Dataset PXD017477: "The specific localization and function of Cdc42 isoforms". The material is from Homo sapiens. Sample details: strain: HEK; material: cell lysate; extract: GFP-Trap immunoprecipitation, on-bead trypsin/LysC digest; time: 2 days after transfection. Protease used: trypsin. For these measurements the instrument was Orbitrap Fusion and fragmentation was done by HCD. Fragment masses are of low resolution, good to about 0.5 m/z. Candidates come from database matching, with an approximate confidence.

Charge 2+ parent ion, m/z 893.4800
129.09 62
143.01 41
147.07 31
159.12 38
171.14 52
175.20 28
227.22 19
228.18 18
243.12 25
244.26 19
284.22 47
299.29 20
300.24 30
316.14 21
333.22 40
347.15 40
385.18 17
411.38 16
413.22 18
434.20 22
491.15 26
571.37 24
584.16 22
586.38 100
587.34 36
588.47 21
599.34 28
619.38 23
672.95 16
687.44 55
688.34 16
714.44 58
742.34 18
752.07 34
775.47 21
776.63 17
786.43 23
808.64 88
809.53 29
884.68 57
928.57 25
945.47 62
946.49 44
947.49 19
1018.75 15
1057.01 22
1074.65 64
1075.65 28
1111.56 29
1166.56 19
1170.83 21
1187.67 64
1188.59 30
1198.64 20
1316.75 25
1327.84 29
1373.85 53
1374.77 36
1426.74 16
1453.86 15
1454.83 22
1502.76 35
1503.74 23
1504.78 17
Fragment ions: 808.64 (y15(2+)); 1074.65 (y10); 1187.67 (y11); 129.09 (y1-18); 945.47 (y9); 884.68 (precursor-18(2+)); 687.44 (y13(2+)); 1373.85 (y13); 171.14 (b2); 284.22 (b3); 946.49 (y9 13C); 143.01 (a2); 333.22 (y2); 159.12 (immonium W); 1374.77 (y13 13C); 1502.76 (y14); 752.07 (y14(2+)); 147.07 (y1); 1188.59 (y11 13C); 599.34 (b6); 1075.65 (y10 13C); 491.15 (y4); 928.57 (y9-17); 1316.75 (y12); 571.37 (a6); 1503.74 (y14 13C); 619.38 (y6); 434.20 (y3); 316.14 (y2-17); 775.47 (y7); 413.22 (b4); 385.18 (a4); 1453.86 (b15)
Call: GILEGELEGIRGAGTWK
Reliability: very strong
Modifications: none | Molecular formula: C79H128N22O25 | Calculated mass: 1784.9421 Da | Precursor mass error: +1.9 ppm | Intensity explained: 61% | Bond coverage: 13 of 16 | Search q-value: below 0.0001 | From protein: 2-amino-3-ketobutyrate coenzyme A ligase, mitochondrial (GCAT, O75600) | Location: 29-45 | Protein's organism: Homo sapiens | Residues the ladder does not order: G1-I2, G9-I10, G12-A13